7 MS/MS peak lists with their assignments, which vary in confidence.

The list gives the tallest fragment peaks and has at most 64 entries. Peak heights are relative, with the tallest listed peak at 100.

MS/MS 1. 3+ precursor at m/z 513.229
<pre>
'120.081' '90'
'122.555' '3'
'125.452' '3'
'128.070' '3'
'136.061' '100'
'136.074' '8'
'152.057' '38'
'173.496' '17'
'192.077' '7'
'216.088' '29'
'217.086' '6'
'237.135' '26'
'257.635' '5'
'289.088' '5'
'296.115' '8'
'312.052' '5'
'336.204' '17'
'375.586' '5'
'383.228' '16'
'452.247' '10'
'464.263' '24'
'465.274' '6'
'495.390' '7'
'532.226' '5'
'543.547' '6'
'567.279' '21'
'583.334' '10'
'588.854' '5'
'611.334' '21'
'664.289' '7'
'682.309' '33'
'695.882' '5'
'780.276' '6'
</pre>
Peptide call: VHVQFFDDS(+79.97)PTR(+10.01) [firm, 98%]
Mods: phosphorylation on S9 and a heavy SILAC label on R12
Bonds covered: 6 of 11
Source protein: DNA mismatch repair protein Msh6 (MSH6, P52701)
Peaks accounted for: 120.08 imm F, 237.14 b2, 336.20 b3, 383.23 y3, 452.25 y4-H3PO4, 464.26 b4, 465.27 b4 M+1, 567.28 y5-H3PO4, 583.33 a5, 611.33 b5, 682.31 y6-H3PO4, 780.28 y6

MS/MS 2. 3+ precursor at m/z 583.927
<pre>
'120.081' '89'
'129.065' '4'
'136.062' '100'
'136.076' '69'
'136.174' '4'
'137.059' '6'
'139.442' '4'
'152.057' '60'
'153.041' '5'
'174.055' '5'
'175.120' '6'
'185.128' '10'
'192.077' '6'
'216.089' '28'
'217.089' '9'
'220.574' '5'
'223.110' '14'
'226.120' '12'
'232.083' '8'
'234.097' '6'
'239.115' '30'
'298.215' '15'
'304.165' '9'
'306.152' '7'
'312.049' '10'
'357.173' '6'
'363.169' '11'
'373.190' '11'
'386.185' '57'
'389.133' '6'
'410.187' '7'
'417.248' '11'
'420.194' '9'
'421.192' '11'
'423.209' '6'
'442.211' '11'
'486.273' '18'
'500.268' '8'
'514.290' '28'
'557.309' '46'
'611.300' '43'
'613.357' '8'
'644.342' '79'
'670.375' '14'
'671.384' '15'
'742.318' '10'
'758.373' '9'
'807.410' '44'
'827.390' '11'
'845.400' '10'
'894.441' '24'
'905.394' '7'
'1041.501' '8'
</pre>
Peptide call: THFPQFSYSAS(+79.97)IRE [firm, 98%]
Mods: phosphorylation on S11
Bonds covered: 8 of 13
Source protein: RAC-beta serine/threonine-protein kinase (AKT2, P31751)
Peaks accounted for: 120.08 imm F, 136.08 imm Y, 226.12 int. PQ, 239.12 b2, 304.17 y2, 306.15 b5++, 363.17 int. QFS, 373.19 int. FPQ, 386.19 b3, 417.25 y3, 423.21 b7++, 486.27 y4-H3PO4, 557.31 y5-H3PO4, 611.30 b5, 644.34 y6-H3PO4, 742.32 y6, 758.37 b6, 807.41 y7-H3PO4, 827.39 b7-H2O, 845.40 b7, 894.44 y8-H3PO4, 905.39 y7, 1041.50 y9-H3PO4

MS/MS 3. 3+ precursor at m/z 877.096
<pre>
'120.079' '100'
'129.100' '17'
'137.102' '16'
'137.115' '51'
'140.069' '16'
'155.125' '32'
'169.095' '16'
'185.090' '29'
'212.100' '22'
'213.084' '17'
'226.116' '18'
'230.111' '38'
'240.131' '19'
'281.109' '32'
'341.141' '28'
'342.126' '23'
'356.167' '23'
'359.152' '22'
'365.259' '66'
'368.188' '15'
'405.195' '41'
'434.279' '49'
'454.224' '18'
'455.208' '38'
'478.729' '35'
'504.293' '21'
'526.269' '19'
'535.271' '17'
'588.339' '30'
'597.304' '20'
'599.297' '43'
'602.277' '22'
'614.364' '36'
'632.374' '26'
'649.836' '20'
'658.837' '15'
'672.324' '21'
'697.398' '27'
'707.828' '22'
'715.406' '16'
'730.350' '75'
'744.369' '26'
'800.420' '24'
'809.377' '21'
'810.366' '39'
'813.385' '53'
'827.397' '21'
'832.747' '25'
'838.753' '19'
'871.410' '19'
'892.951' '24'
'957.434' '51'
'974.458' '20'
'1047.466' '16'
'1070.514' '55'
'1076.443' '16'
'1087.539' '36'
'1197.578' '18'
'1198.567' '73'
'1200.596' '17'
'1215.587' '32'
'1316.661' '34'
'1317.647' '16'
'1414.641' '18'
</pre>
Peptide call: QTELFAHFIQPAAQK(+8.01)T(+79.97)PTS(+79.97)PLK(+8.01) [firm, 98%]
Mods: a heavy SILAC label on K15, phosphorylation on T16, phosphorylation on S19 and a heavy SILAC label on K22
Bonds covered: 10 of 21
Source protein: SWI/SNF-related matrix-associated actin-dependent regulator of chromatin subfamily A member 5 (SMARCA5, O60264)
Peaks accounted for: 120.08 imm F, 137.12 y1-H2O, 155.13 y1, 169.10 int. PA, 212.10 b2-H2O, 213.08 b2-NH3, 226.12 int. QP, 230.11 b2, 240.13 int. PAA, 341.14 b3-H2O, 342.13 b3-NH3, 356.17 int. FAH, 359.15 b3, 365.26 y3, 368.19 int. QPAA, 405.20 b7-H2O++, 434.28 y4-H3PO4, 454.22 b4-H2O, 455.21 b4-NH3, 478.73 b8-H2O++, 504.29 int. PAAQK(+8.01), 526.27 int. HFIQ, 535.27 b9-H2O++, 599.30 b10-H2O++, 602.28 b5-NH3, 632.37 y6-H3PO4, 658.84 y12-H3PO4++, 672.32 b6-H2O, 707.83 y12++, 730.35 y6, 809.38 b7-H2O, 810.37 b7-NH3, 813.39 y7-H3PO4, 827.40 b7, 871.41 p-NH3+++, 957.43 b8-NH3, 974.46 b8, 1047.47 y8, 1070.51 b9-NH3, 1087.54 b9, 1197.58 b10-H2O, 1198.57 b10-NH3, 1215.59 b10, 1316.66 y12-H3PO4, 1317.65 y12-H3PO4 M+1, 1414.64 y12

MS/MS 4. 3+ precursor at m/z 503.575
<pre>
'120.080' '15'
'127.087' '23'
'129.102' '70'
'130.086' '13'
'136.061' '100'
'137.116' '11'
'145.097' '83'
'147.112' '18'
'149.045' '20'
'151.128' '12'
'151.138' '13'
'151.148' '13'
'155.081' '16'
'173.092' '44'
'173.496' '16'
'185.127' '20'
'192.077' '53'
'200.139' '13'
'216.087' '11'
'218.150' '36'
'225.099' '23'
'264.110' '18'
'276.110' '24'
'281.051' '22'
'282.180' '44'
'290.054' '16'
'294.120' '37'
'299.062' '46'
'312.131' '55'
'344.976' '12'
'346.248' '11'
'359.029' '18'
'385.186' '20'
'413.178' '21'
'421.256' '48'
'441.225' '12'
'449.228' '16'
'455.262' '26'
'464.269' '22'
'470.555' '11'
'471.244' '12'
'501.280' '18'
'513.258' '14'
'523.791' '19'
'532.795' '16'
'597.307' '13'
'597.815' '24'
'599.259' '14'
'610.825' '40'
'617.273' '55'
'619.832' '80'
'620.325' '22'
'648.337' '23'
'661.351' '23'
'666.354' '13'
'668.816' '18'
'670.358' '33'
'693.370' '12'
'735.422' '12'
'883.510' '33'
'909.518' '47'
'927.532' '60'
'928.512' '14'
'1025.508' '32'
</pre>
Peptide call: ATSSHPNSTS(+79.97)LKAK [tentative, 40%]; ATSSHPNS(+79.97)TSLKAK [speculative, 35%]; ATSSHPNST(+79.97)SLKAK [speculative, 25%]
The doubt is over which residue is modified.
Source protein: E3 ubiquitin/ISG15 ligase TRIM25 (TRIM25, Q14258)
Peaks accounted for (first sequence): 129.10 y1-H2O, 130.09 y1-NH3, 145.10 a2, 147.11 y1, 155.08 b2-H2O, 173.09 b2, 200.14 y2-H2O, 218.15 y2, 294.12 int. SSH-H2O, 312.13 int. SSH, 346.25 y3, 413.18 int. TSSH, 464.27 y9-H3PO4++, 513.26 y9++, 532.80 y10-H3PO4++, 619.83 y12-H3PO4++, 620.33 y12-H3PO4++ M+1, 668.82 y12++, 670.36 y13-H3PO4++, 927.53 y9-H3PO4, 1025.51 y9

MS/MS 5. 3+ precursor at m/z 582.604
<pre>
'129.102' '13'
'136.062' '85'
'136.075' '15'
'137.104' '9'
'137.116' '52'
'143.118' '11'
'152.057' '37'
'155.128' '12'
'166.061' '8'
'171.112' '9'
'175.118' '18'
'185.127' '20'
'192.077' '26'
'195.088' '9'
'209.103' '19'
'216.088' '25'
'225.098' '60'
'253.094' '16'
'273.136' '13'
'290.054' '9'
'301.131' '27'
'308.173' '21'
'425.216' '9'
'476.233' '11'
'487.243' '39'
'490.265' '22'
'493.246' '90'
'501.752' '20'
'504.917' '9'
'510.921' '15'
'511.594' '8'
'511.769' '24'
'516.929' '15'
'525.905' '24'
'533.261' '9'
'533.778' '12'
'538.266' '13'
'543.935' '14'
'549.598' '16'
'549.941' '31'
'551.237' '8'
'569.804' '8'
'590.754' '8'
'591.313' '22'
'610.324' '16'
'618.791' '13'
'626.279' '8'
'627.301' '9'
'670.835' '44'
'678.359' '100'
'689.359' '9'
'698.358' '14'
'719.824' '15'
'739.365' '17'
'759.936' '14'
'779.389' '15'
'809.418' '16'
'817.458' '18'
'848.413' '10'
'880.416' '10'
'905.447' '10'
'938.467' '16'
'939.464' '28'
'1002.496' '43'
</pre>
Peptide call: VAHSDK(+8.01)PGS(+79.97)TSTASFR(+10.01) [good, 95%]
Mods: a heavy SILAC label on K6, phosphorylation on S9 and a heavy SILAC label on R16
Bonds covered: 8 of 15
Source protein: Vesicle-associated membrane protein-associated protein A (VAPA, Q9P0L0)
Peaks accounted for: 143.12 a2, 171.11 b2, 185.13 y1, 308.17 b3, 476.23 int. HSDK(+8.01), 490.27 y4, 501.75 y10-H3PO4++, 525.91 y14+++, 549.94 p-H3PO4+++, 569.80 y11-H3PO4++, 591.31 y5, 618.79 y11++, 670.84 y13-H3PO4++, 678.36 y6, 719.82 y13++, 739.37 y14-H3PO4++, 779.39 y7, 848.41 y8-H3PO4, 905.45 y9-H3PO4, 1002.50 y10-H3PO4

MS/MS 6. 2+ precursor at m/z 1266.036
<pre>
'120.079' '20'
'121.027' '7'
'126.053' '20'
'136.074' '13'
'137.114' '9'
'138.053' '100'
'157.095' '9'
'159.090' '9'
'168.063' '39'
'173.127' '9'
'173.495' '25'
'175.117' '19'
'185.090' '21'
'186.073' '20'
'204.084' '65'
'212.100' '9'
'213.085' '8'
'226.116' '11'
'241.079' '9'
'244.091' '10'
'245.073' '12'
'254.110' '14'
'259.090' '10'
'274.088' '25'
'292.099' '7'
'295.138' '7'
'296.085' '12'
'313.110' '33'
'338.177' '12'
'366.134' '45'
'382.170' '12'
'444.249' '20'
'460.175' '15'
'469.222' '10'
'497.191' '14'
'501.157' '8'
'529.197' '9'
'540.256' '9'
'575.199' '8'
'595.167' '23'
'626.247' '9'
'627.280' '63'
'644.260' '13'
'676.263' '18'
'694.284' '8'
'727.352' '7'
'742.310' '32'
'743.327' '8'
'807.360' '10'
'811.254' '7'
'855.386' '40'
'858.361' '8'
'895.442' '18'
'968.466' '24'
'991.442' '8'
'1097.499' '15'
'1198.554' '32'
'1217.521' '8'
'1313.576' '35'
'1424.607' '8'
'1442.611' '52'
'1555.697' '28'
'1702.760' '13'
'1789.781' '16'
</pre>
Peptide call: SPS(+79.97)QDFSFIEDTEILDSAMYR [good, 85%]; S(+79.97)PSQDFSFIEDTEILDSAMYR [speculative, 15%]
The doubt is over which residue is modified.
Mods: phosphorylation on S3
Bonds covered: 16 of 20
Source protein: 182 kDa tankyrase-1-binding protein (TNKS1BP1, Q9C0C2)
Peaks accounted for (first sequence): 120.08 imm F, 136.07 imm Y, 157.10 a2, 175.12 y1, 185.09 b2, 244.09 int. QD, 245.07 int. ED, 254.11 b3-H3PO4, 338.18 y2, 382.17 b4-H3PO4, 469.22 y3, 497.19 b5-H3PO4, 540.26 y4, 595.17 b5, 627.28 y5, 644.26 b6-H3PO4, 742.31 y6, 811.25 b7-H2O, 855.39 y7, 968.47 y8, 991.44 b9-H3PO4, 1097.50 y9, 1198.55 y10, 1313.58 y11, 1424.61 y12-H2O, 1442.61 y12, 1555.70 y13, 1702.76 y14

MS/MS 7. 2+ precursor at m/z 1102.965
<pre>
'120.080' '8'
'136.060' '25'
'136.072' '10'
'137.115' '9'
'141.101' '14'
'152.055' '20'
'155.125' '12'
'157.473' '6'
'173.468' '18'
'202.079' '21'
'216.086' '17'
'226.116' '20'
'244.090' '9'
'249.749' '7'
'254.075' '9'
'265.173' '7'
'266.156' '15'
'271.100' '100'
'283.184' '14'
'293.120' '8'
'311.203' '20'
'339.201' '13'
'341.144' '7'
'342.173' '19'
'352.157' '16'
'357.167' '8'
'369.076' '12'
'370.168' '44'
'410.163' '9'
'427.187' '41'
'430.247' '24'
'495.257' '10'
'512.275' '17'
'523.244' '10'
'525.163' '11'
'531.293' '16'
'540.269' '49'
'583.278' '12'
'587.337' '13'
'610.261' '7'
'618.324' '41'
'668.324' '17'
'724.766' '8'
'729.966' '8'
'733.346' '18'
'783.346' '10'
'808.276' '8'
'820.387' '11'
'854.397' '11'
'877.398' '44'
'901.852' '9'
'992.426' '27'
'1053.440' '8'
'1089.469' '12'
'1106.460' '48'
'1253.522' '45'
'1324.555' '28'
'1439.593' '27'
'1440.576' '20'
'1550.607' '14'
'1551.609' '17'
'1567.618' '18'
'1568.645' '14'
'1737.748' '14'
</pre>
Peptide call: SNS(+79.97)VGIQDAFNDGSDSTFQK(+8.01) [good, 95%]; S(+79.97)NSVGIQDAFNDGSDSTFQK(+8.01) [speculative, 5%]
The doubt is over which residue is modified.
Mods: phosphorylation on S3 and a heavy SILAC label on K20
Bonds covered: 17 of 19
Source protein: AT-rich interactive domain-containing protein 1A (ARID1A, O14497)
Peaks accounted for (first sequence): 120.08 imm F, 137.12 y1-H2O, 155.13 y1, 202.08 b2, 244.09 int. QD, 265.17 y2-H2O, 266.16 y2-NH3, 271.10 b3-H3PO4, 283.18 y2, 357.17 int. IQD, 369.08 b3, 370.17 b4-H3PO4, 427.19 b5-H3PO4, 430.25 y3, 525.16 b5, 531.29 y4, 540.27 b6-H3PO4, 618.32 y5, 668.32 b7-H3PO4, 733.35 y6, 783.35 b8-H3PO4, 820.39 y7, 854.40 b9-H3PO4, 877.40 y8, 992.43 y9, 1106.46 y10, 1253.52 y11, 1324.56 y12, 1439.59 y13, 1440.58 y13 M+1, 1550.61 y14-NH3, 1551.61 y14-NH3 M+1, 1737.75 y16

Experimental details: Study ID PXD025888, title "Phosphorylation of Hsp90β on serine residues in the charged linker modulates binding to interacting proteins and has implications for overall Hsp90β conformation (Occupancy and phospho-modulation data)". Organism: Homo sapiens. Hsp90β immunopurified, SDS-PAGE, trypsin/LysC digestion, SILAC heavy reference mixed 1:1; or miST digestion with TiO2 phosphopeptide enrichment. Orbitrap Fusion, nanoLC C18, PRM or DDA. Instrument = Orbitrap Fusion.